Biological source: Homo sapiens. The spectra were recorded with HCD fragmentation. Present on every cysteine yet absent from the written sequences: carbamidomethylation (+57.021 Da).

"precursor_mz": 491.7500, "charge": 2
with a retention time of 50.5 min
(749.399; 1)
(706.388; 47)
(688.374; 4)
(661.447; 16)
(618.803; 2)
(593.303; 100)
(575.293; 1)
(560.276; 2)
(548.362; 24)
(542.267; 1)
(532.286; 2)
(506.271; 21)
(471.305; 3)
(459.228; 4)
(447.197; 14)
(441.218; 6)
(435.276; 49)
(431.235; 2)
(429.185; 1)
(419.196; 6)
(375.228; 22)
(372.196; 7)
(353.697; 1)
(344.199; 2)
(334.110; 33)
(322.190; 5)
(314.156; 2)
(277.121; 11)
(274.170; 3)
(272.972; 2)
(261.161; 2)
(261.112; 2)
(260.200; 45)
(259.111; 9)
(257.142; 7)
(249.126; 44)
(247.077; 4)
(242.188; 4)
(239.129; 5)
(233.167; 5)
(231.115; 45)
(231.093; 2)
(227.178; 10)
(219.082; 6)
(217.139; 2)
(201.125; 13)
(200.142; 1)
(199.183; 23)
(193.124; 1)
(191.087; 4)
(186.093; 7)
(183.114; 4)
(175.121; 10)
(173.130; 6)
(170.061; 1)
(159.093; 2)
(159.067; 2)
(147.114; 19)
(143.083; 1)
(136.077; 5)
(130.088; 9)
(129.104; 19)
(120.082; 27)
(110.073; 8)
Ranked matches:
- EFLSMDLK: 90%
Molecular formula: C44H71N9O14S
Matched intensity: 65%
Backbone bonds with an ion: 6 of 7
From protein: Cyclin-dependent kinase 1 (CDK1, P06493)
Position in protein: 81-88
Protein's organism: Homo sapiens
Residues the ladder does not order: E1-F2
Interpreted peaks:
y1: 147.114
y2: 260.200
y3: 375.228
y4: 506.271
y5: 593.303
y6: 706.388
y6²⁺: 353.697
b2: 277.121
y1-H2O: 129.104
y1-NH3: 130.088
y2-H2O: 242.188
y5-H2O: 575.293
y6-H2O: 688.374
b2-H2O: 259.111
b3-H2O: 372.196
b4-H2O: 459.228
a2: 249.126
int. LS-CO: 173.130
int. LS-H2O: 183.114
int. SM-CO: 191.087
int. LS: 201.125
int. SM: 219.082
int. FL-CO: 233.167
int. MD: 247.077
int. FL: 261.161
int. SMD: 334.110
int. LSMD: 447.197
imm. F: 120.082